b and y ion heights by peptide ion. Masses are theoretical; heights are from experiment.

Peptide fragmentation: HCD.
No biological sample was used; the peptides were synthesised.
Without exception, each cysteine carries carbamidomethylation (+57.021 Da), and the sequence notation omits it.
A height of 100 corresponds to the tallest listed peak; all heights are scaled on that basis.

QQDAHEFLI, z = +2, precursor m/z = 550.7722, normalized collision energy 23
132.1019 100 y1
245.1860 46 y2
257.1244 13 b2
428.6828 57 b7(2+)
485.2249 73 b8(2+)
709.2900 13 b6
844.4199 20 y7
856.3584 34 b7
969.4424 17 b8

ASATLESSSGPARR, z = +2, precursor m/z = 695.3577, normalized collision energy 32
159.0764 13 b2
175.1190 78 y1
230.1135 7 b3
331.1612 36 b4
409.2174 100 y8(2+)
444.2453 16 b5
473.7387 8 y9(2+)
499.3099 10 y4
530.2807 17 y10(2+)
556.3314 10 y5
573.2878 12 b6
580.8046 27 y11(2+)
608.3018 5 b13(2+)
616.3231 27 y12(2+)
659.8391 15 y13(2+)
730.3954 13 y7
817.4275 45 y8
946.4701 23 y9
1059.5542 14 y10
1160.6018 7 y11
1215.5964 53 b13

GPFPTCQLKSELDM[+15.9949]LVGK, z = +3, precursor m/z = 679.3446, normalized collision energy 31
147.1128 9 y1
155.0815 71 b2
204.1343 18 y2
302.1499 16 b3
303.2027 8 y3
416.2867 3 y4
563.3221 7 y5
568.3050 1 y10(2+)
678.3491 4 y6
768.8917 8 y13(2+)
791.4332 5 y7
819.4155 8 y14(2+)
867.9419 100 y15(2+)
920.4758 2 y8
941.4761 25 y16(2+)
1007.5078 10 y9
1135.6028 5 y10

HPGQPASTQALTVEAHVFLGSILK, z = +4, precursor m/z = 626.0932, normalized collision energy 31
147.1128 14 y1
187.1441 3 y3(2+)
235.1190 26 b2
259.1295 27 b5(2+)
260.1969 16 y2
294.6481 21 b6(2+)
338.1641 10 b7(2+)
373.2809 3 y3
388.6879 3 b8(2+)
420.1990 100 b4
452.7172 7 b9(2+)
460.3130 4 y4
488.2358 21 b10(2+)
507.3108 9 y9(2+)
517.2518 3 b5
517.3344 15 y5
542.8293 12 y10(2+)
588.2889 32 b6
595.3016 3 b12(2+)
607.3506 14 y11(2+)
630.4185 11 y6
656.8848 29 y12(2+)
675.3209 24 b7
707.4086 84 y13(2+)
763.9507 58 y14(2+)
776.3686 12 b8
777.4869 27 y7
799.4692 68 y15(2+)
863.4985 15 y16(2+)
876.5553 22 y8
904.4272 12 b9
914.0223 6 y17(2+)
936.4736 3 b18(2+)
957.5384 12 y18(2+)
975.4643 10 b10
1013.6143 18 y9
1084.6514 14 y10
1213.6940 16 y11
1312.7623 4 y12
1413.8101 8 y13